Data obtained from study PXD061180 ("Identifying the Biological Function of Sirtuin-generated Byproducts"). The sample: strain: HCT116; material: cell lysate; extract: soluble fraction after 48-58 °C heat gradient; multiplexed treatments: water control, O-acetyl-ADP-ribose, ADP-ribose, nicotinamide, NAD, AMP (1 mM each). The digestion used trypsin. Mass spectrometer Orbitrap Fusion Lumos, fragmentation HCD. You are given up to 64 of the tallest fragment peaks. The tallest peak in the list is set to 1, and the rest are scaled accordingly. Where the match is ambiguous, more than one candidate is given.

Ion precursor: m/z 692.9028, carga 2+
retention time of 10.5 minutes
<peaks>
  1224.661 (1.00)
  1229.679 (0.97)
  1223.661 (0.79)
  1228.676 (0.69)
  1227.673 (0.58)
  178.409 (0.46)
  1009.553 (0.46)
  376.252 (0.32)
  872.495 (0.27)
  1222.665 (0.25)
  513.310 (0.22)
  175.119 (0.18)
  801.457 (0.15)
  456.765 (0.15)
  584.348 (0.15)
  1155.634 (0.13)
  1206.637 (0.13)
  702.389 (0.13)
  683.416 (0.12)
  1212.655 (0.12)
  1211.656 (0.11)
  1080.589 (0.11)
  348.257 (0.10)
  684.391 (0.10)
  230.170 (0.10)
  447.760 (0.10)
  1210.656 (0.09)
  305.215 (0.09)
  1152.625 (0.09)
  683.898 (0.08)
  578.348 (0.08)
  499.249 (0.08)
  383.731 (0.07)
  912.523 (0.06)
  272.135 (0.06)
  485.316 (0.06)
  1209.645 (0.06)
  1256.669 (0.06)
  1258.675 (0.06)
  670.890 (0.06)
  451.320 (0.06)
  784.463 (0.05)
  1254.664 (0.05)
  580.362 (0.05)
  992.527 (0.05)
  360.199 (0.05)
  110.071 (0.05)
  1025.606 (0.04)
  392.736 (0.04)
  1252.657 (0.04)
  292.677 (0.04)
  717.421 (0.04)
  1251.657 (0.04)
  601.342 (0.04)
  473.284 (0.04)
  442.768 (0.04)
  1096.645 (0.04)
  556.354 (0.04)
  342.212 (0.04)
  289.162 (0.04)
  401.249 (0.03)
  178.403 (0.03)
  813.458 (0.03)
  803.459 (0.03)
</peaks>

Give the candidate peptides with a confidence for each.
(+304.21)-AHAVTQLANR - confident

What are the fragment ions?
H immonium = 110.071, y(1) = 175.119, y(2)-NH3 = 272.135, y(2) = 289.162, intact tag = 305.215, a(1) = 348.257, y(3) = 360.199, b(1) = 376.252, b(5)-H2O++ = 383.731, b(5)++ = 392.736, b(6)-H2O++ = 447.760, b(6)++ = 456.765, y(4) = 473.284, a(2) = 485.316, b(2) = 513.310, a(3) = 556.354, b(3) = 584.348, y(5) = 601.342, b(4) = 683.416, precursor-H2O++ = 683.898, precursor-NH3++ = 684.391, y(6) = 702.389, b(5) = 784.463, y(7) = 801.457, y(8) = 872.495, b(6) = 912.523, y(9)-NH3 = 992.527, y(9) = 1009.553, b(7) = 1025.606, b(8) = 1096.645

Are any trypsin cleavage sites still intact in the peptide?
Zero missed sites.

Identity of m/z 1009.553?
m/z 1009.553, ion y(9), the last 9 residues (HAVTQLANR), charge 1+.

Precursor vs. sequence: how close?
Since the calculated m/z is 692.9026, the error works out to +0.2 ppm.

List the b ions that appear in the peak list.
b1, b2, b3, b4, b5, b6, b7 and b8.